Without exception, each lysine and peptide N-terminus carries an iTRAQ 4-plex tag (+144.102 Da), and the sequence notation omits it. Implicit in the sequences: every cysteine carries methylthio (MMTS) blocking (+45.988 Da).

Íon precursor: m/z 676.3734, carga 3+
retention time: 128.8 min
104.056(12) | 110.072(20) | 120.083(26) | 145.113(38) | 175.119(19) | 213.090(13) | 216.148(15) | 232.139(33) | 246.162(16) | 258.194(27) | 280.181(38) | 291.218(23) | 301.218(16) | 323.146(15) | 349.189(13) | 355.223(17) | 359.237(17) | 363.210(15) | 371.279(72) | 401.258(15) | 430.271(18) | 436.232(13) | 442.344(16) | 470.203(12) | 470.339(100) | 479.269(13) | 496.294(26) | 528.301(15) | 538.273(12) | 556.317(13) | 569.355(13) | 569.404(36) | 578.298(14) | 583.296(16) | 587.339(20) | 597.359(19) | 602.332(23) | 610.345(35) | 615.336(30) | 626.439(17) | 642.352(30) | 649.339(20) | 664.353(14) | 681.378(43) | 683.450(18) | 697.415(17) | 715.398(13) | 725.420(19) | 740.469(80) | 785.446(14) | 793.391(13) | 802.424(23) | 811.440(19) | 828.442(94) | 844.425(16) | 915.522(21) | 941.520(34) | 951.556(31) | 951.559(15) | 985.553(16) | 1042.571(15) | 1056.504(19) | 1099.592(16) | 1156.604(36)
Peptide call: ILVVGGGMGGTIFANHLAR [very strong]
Mods: only the fixed ones
Molecular formula: C88[13C]3H151N26[15N]O23S
Theoretical neutral mass: 2026.1268 Da
Mass error: -14.0 ppm
Share of listed intensity explained: 52%
Bond coverage: 17 of 18
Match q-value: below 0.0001
Source protein: NAD(P)/FAD-dependent oxidoreductase (DN052_09350, A0A2W1K2S0)
Organism: Acidithiobacillus ferrooxidans
Fragment ions:
| m/z | ion |
|---|---|
| 175.119 | y1 |
| 359.237 | y3 |
| 496.294 | y4 |
| 610.345 | y5 |
| 681.378 | y6 |
| 828.442 | y7 |
| 941.520 | y8 |
| 1042.571 | y9 |
| 1099.592 | y10 |
| 1156.604 | y11 |
| 258.194 | b1 |
| 371.279 | b2 |
| 470.339 | b3 |
| 569.404 | b4 |
| 626.439 | b5 |
| 683.450 | b6 |
| 740.469 | b7 |
| 985.553 | b10 |
| 479.269 | y4-NH3 |
| 664.353 | y6-NH3 |
| 442.344 | a3 |
| 323.146 | internal-ANH |
| 110.072 | imm(H) |
| 120.083 | imm(F) |

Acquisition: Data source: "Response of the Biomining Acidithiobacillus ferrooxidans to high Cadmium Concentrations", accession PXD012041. Sample: Acidithiobacillus ferrooxidans ATCC 53993. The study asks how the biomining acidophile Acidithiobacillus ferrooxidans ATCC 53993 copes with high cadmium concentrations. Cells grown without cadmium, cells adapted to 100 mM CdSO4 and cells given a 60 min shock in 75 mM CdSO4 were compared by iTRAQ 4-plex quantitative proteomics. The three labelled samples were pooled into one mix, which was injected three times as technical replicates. Sample conditions: strain: ATCC 53993; material: cells; itraq mix: control (114), adapted to 100 mM CdSO4 (115), 60 min shock in 75 mM CdSO4 (116). Digestion was done with trypsin. Acquired on TripleTOF 5600.